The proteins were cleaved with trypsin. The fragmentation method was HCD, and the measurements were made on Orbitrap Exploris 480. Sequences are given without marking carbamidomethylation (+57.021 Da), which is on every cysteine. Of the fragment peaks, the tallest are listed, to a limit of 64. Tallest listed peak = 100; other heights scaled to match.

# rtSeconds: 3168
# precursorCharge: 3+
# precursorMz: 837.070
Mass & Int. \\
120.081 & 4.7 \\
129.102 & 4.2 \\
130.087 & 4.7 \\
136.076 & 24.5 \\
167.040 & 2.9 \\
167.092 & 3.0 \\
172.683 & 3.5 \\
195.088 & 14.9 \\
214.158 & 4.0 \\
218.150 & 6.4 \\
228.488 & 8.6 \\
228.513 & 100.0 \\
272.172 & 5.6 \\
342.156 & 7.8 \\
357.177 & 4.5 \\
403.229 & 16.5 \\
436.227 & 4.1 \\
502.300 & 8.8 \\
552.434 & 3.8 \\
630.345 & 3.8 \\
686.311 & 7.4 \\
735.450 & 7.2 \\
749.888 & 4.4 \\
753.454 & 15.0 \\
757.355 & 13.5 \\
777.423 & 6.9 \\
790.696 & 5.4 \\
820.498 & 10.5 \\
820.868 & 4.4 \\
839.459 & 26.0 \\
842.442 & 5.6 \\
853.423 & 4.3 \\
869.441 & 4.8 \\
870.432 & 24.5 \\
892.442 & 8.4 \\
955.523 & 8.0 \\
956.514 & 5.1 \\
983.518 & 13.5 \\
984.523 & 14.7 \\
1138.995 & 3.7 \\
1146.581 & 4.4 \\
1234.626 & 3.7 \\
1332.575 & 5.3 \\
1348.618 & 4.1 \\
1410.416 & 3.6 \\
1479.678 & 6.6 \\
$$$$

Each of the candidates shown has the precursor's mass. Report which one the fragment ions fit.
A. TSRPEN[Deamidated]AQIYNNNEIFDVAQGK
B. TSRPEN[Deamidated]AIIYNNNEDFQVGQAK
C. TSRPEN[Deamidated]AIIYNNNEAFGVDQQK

Candidate B.

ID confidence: 0.90
Fragment annotation:
mz,ion
218.15,y2
403.23,y4
502.30,y5
777.42,y7
892.44,y8
686.31,b6
757.36,b7
870.43,b8
983.52,b9
1146.58,b10
129.10,y1-H2O
130.09,y1-NH3
842.44,a8
955.52,a9
120.08,imm(F)
136.08,imm(Y)
984.52,b9 M+1